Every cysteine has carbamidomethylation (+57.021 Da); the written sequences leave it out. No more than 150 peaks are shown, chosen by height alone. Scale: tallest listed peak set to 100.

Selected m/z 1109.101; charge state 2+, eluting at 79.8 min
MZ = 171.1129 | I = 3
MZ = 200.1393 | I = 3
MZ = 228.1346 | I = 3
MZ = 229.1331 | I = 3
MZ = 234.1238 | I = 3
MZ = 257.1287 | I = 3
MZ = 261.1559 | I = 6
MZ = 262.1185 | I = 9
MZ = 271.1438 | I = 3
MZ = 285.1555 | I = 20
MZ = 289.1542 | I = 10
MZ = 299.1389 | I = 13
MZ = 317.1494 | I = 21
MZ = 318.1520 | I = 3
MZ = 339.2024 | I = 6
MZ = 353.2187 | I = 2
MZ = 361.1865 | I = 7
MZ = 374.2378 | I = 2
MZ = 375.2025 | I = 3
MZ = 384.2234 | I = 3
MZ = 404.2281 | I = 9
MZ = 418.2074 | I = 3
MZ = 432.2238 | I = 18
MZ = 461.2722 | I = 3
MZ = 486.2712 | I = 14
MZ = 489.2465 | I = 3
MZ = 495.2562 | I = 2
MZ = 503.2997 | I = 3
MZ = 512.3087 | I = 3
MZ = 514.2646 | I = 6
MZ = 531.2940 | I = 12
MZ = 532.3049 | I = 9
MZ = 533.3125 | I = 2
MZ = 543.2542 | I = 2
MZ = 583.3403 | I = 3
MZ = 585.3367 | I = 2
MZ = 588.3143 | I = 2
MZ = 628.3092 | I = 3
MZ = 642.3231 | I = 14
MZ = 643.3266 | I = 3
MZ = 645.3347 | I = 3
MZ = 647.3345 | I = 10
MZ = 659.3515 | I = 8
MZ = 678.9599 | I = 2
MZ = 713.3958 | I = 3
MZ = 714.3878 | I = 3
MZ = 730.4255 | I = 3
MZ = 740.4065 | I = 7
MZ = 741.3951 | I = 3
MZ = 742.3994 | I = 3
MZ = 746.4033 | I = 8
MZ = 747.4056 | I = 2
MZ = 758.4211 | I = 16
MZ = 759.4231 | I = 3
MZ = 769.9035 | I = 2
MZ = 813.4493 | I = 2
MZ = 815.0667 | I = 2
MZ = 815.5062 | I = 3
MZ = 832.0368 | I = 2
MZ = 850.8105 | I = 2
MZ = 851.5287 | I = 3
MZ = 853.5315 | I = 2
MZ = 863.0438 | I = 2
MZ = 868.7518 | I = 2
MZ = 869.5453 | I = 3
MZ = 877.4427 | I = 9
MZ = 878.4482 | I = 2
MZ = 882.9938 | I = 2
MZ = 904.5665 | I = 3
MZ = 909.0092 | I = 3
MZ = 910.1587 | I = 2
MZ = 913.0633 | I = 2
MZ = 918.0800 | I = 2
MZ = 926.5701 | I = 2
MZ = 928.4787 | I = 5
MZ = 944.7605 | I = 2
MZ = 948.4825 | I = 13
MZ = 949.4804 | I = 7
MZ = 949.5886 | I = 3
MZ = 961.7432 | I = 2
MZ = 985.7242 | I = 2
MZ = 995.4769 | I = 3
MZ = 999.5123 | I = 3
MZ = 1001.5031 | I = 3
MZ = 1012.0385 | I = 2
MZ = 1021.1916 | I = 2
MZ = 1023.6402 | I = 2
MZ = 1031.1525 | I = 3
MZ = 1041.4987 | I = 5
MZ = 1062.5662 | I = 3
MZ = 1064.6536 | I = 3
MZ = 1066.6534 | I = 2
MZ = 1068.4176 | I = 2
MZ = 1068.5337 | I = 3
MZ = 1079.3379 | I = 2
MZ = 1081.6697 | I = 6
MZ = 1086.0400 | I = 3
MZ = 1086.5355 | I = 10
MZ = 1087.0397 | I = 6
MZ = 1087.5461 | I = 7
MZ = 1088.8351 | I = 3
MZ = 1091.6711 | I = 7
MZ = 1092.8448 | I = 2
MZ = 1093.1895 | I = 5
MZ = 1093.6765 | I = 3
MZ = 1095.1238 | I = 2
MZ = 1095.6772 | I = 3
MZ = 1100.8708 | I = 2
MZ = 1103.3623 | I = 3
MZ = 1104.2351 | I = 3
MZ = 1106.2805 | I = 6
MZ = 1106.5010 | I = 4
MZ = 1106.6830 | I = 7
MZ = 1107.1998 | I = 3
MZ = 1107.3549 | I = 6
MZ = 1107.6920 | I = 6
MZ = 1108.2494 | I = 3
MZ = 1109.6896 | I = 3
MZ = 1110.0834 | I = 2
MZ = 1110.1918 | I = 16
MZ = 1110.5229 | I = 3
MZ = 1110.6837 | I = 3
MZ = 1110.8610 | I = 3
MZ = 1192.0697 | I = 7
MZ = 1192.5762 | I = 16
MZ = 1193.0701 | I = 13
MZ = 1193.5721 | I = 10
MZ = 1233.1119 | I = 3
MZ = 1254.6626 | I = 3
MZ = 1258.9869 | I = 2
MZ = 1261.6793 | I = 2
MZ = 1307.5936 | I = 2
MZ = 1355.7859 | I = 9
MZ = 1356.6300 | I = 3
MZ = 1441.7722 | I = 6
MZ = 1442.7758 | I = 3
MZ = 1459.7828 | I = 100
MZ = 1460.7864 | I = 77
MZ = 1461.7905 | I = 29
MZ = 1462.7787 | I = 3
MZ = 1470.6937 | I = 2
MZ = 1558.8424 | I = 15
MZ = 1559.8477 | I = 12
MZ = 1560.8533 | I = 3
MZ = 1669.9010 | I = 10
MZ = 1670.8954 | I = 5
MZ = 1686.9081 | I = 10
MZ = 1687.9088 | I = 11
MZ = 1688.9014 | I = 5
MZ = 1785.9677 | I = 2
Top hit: GINFVQVPTSLLAMVDASIGGK
Chance of being right: 99%
Elemental formula: C99H165N25O30S | Backbone bonds with an ion: 15 of 21 | Source protein: 3-dehydroquinate synthase (aroB, P73997) | Protein positions: 123-144 | Observed mass: 2216.187 Da | Order not shown by the fragments: G1-I2, P8-T9, S10-L12, G20-K22
Assigned peaks: 171.11: b2, 200.14: internal-IN-CO, 228.13: internal-IN, 234.12: internal-NF-CO, 261.16: y3, 262.12: internal-NF, 285.16: b3, 361.19: internal-NFV, 374.24: y4, 375.20: internal-INF, 404.23: a4, 432.22: b4, 461.27: y5, 489.25: internal-NFVQ, 503.30: a5, 512.31: internal-PTSLL, 514.26: b5-NH3, 531.29: b5, 532.30: y6, 533.31: y6 M+1, 583.34: internal-PTSLLA, 642.32: b6-NH3, 643.33: b6-NH3 M+1, 647.33: y7, 659.35: b6, 730.43: a7, 740.41: b7-H2O, 741.40: b7-NH3, 742.40: b7-NH3 M+1, 746.40: y8, 747.41: y8 M+1, 758.42: b7, 759.42: b7 M+1, 877.44: y9, 878.45: y9 M+1, 948.48: y10, 949.48: y10 M+1, 1261.68: y13, 1441.77: y15-H2O, 1442.78: y15-H2O M+1, 1459.78: y15, 1460.79: y15 M+1, 1461.79: y15 M+2, 1558.84: y16, 1559.85: y16 M+1, 1560.85: y16 M+2, 1686.91: y17, 1687.91: y17 M+1, 1688.90: y17 M+2, 1785.97: y18

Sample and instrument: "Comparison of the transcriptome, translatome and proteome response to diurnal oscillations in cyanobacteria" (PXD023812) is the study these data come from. The origin of the sample is Synechocystis sp. PCC 6803 substr. GT-I. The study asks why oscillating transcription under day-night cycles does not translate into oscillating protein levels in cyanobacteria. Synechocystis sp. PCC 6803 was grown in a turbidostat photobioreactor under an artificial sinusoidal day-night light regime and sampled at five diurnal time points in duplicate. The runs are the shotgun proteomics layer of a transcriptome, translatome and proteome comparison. Bead-beating lysis in 8 M urea/TEAB, DTT/CAA reduction-alkylation, Lys-C then trypsin digestion, C18 Sep-Pak cleanup; nanoLC on 50 cm C18 column, 90 min gradient, Q Exactive HF data-dependent Top 8 acquisition. Recorded for this sample: strain: PCC 6803 substrain GT-I; material: cells; medium: BG-11; setting: turbidostat photobioreactor, artificial day-night light regime, 7% CO2. Protease for the digest: trypsin. Fragmentation: HCD; instrument: Q Exactive HF.